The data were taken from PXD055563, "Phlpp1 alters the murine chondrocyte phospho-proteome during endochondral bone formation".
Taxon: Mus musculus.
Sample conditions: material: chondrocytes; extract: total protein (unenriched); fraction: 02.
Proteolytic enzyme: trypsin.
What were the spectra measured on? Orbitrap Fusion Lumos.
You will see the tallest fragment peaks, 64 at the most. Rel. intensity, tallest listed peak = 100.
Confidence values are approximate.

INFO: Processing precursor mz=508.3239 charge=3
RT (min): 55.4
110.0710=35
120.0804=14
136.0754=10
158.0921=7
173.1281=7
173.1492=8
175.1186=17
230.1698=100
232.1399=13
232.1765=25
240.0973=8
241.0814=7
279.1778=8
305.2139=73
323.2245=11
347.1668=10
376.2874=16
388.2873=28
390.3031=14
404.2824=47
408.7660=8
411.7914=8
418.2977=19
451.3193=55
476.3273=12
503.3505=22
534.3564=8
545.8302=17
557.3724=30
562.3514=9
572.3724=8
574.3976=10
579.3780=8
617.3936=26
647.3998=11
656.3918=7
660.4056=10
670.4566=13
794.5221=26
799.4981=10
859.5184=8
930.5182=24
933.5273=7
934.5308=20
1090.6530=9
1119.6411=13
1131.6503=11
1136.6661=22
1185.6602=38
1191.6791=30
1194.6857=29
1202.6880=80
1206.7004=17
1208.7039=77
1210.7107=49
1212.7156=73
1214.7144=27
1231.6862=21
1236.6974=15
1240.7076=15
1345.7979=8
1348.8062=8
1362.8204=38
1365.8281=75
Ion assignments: 451.3193: y1 +K[TMTpro] | 579.3780: y2 +Q | 418.2977: b1 +[TMTpro]-L | 574.3976: b2 +R | 408.7660: b4++ +LE | 562.3514: y2-NH3 | 557.3724: b2-NH3 | 670.4566: b3-NH3 | 799.4981: b4-NH3 | 390.3031: a1 | 305.2139: intact tag
Best candidate: [TMTpro]-LRLEQQK[TMTpro] - very likely, 90%
PTMs: a TMTpro tag on the N-terminus and a TMTpro tag on K7
Precursor error: +0.7 ppm
Cleavages seen: 5 of 6
Residues the ladder does not order: L3-E4